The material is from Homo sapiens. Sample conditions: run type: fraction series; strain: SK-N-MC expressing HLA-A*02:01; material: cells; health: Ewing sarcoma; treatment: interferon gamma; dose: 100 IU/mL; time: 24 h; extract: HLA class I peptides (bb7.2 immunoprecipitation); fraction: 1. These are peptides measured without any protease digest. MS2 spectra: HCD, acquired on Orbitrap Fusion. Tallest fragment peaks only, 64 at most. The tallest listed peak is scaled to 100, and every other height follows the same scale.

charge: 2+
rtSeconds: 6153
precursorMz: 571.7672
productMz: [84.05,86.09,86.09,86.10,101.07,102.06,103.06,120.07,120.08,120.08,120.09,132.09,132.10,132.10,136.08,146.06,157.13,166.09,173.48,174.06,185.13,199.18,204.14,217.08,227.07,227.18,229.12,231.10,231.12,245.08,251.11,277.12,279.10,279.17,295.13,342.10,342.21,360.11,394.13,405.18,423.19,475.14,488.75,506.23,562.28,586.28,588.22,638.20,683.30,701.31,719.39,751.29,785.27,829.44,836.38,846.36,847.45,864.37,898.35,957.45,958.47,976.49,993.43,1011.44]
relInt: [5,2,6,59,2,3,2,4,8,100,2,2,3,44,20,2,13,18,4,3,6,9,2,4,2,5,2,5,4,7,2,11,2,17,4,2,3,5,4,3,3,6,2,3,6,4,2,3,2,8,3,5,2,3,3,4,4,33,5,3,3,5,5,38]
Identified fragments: imm(F) = 120.08; imm(L/I) = 86.10; y(1) = 132.10; b(8) = 1011.44; b(7) = 864.37; imm(Y) = 136.08; y(2) = 279.17; a(2) = 199.18; b(6) = 701.31; int. DE = 245.08; int. DEDD = 475.14; imm(E-H2O) = 84.05; int. DED = 360.11; b(2) = 227.18; y(7)-H2O = 898.35; b(8)-H2O = 993.43; int. DE-CO = 217.08; b(7)-H2O = 846.36; int. DDY = 394.13; b(5) = 586.28; imm(E) = 102.06; a(7) = 836.38; b(3) = 342.21; int. DED-H2O = 342.10; b(6)-H2O = 683.30; int. DY-CO = 251.11; int. DY = 279.10; int. DE-H2O = 227.07; int. LD = 229.12
Matches:
1. LLDEDDYFL | 99%
Molecular formula: C53H75N9O19 | Theoretical neutral mass: 1141.5179 Da | Intensity explained: 72% | Bonds covered: 6 of 8 | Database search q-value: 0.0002 | Protein: Zinc finger MYM-type protein 4 (ZMYM4, Q5VZL5) | Residues: 66-74 | Organism: Homo sapiens | Observed mass: 1141.520 Da